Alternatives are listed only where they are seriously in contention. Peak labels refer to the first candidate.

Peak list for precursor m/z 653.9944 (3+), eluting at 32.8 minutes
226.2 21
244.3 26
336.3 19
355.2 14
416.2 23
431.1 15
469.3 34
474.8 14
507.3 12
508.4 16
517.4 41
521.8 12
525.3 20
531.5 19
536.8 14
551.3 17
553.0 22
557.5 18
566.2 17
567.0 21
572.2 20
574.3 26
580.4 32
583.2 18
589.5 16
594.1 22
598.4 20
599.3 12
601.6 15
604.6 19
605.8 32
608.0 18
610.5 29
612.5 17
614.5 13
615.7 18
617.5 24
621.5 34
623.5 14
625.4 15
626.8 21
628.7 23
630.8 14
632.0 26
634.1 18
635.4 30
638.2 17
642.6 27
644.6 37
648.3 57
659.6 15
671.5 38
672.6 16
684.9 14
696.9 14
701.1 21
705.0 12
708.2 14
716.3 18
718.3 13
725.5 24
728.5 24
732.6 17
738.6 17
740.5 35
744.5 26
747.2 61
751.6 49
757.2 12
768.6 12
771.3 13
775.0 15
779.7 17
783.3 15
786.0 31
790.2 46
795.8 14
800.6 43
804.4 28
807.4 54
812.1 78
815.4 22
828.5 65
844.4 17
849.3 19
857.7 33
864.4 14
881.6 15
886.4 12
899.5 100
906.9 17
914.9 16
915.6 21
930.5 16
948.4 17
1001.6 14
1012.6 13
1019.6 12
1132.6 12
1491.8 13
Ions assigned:
  244.3 y2
  469.3 y4
  474.8 b8(2+)
  531.5 b9(2+)
  567.0 b10(2+)
  598.4 y5
  617.5 b11(2+)
  628.7 y11(2+)
  648.3 precursor-H2O(3+)
  786.0 b14-H2O(2+)
  828.5 y7
  857.7 y15(2+)
  899.5 y8
  914.9 y16(2+)
  948.4 b8
  1012.6 y9
  1132.6 b10
  1491.8 b13
Possible identities:
1. MDSKDKNEIATEEPKPK | 0.99
Chemical formula: C82H138N22O31S; Precursor error: -0.3 ppm; Matched intensity: 23%; Protein's organism: Pogona vitticeps

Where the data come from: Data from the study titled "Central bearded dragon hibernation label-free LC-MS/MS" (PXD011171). The sample was taken from Pogona vitticeps. The peptides result from digestion with trypsin. Source instrument: Orbitrap Fusion Lumos. Fragment tolerance: 0.5 m/z.